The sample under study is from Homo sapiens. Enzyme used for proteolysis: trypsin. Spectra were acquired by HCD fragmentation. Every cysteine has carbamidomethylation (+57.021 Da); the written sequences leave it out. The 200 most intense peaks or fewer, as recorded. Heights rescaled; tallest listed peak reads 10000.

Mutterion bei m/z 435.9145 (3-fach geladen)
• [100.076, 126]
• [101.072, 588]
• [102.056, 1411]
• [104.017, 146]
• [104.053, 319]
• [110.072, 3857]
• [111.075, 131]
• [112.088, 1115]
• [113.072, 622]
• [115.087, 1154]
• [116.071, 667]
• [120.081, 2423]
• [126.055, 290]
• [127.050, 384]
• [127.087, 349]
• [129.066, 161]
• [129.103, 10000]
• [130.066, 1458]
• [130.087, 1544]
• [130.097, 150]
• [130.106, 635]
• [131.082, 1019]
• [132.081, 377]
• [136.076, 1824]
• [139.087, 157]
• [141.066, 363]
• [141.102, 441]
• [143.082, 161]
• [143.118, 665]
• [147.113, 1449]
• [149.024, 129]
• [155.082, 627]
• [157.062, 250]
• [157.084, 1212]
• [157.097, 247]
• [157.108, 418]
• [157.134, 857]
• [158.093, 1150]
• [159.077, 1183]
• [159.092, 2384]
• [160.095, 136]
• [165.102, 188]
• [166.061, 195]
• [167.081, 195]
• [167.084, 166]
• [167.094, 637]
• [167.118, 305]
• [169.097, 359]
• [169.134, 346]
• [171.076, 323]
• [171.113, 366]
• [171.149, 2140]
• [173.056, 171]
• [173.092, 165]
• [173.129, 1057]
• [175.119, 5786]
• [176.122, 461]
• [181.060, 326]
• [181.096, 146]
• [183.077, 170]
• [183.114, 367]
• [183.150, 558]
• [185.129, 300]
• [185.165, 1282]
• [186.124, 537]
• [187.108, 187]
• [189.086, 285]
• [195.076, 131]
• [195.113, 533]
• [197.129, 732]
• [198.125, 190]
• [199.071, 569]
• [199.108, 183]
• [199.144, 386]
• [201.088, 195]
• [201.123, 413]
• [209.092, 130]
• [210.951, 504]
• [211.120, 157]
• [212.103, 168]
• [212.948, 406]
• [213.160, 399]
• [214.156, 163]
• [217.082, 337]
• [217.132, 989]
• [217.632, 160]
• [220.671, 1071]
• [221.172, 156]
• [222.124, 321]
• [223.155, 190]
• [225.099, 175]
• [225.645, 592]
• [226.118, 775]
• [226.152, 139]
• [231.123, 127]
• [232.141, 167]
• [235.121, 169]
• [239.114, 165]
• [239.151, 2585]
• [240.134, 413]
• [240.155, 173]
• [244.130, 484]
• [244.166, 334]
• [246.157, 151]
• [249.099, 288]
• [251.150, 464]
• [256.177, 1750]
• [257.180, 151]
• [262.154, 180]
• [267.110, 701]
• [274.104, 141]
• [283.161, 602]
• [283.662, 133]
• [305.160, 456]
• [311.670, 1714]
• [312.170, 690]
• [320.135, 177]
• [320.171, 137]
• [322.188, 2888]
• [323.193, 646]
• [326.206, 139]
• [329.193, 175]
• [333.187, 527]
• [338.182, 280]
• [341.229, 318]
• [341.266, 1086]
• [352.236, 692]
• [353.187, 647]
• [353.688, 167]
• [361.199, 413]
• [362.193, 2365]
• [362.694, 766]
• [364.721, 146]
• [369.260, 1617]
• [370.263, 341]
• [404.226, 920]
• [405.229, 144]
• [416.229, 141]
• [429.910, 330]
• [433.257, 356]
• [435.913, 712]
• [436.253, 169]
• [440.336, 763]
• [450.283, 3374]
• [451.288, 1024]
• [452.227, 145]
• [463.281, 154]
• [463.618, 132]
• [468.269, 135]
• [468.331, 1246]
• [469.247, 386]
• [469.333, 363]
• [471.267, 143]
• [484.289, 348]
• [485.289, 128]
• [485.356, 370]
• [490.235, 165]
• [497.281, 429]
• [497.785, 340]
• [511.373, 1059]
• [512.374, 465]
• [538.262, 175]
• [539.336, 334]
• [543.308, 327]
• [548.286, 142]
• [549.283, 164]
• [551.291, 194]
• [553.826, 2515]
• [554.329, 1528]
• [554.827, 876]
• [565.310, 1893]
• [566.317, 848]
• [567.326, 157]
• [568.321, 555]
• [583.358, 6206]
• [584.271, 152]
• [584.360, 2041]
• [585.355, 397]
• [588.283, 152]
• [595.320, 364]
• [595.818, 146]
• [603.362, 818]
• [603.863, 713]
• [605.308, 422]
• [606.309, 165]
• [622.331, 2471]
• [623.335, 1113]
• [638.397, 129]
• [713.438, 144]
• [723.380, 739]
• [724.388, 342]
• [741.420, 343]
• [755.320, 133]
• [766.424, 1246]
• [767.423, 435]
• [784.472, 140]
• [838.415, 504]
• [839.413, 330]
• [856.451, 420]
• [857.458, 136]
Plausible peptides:
- VRLVDTGDKFR | very high, 99%
PTMs: none | Error: +1.2 ppm | Bond coverage: 9 of 10 | Precursor neutral mass: 1304.722 Da
Identified fragments:
* 175.12 = y1
* 322.19 = y2
* 450.28 = y3
* 225.65 = y3++
* 565.31 = y4
* 283.16 = y4++
* 622.33 = y5
* 311.67 = y5++
* 723.38 = y6
* 362.19 = y6++
* 838.42 = y7
* 256.18 = b2
* 369.26 = b3
* 468.33 = b4
* 583.36 = b5
* 741.42 = b7
* 856.45 = b8
* 157.11 = y1-H2O
* 158.09 = y1-NH3
* 305.16 = y2-NH3
* 433.26 = y3-NH3
* 217.13 = y3-NH3++
* 548.29 = y4-NH3
* 605.31 = y5-NH3
* 353.19 = y6-H2O++
* 595.32 = y10-NH3++
* 239.15 = b2-NH3
* 352.24 = b3-NH3
* 226.15 = b4-NH3++
* 341.27 = a3
* 440.34 = a4
* 429.91 = precursor-H2O+++
* 435.91 = precursor+++
* 131.08 = internal-TG-CO
* 141.07 = internal-TG-H2O
* 159.08 = internal-TG
* 173.06 = internal-GD
* 185.17 = internal-LV-CO
* 189.09 = internal-DT-CO
* 199.07 = internal-DT-H2O
* 213.16 = internal-LV
* 217.08 = internal-DT
* 244.13 = internal-DK
* 274.10 = internal-DTG
* 484.29 = internal-RLVD
* 112.09 = imm R-NH3
* 120.08 = imm F
* 176.12 = y1 isotope
* 217.63 = y3-NH3++ isotope
* 240.16 = b2-NH3 isotope
* 257.18 = b2 isotope
* 283.66 = y4++ isotope
* 312.17 = y5++ isotope
* 323.19 = y2 isotope
* 353.69 = y6-H2O++ isotope
* 362.69 = y6++ isotope
* 370.26 = b3 isotope
* 451.29 = y3 isotope
* 469.33 = b4 isotope
* 485.29 = internal-RLVD isotope
* 566.32 = y4 isotope
* 584.36 = b5 isotope
* 595.82 = y10-NH3++ isotope
* 606.31 = y5-NH3 isotope
* 623.34 = y5 isotope
* 724.39 = y6 isotope
* 839.41 = y7 isotope
* 857.46 = b8 isotope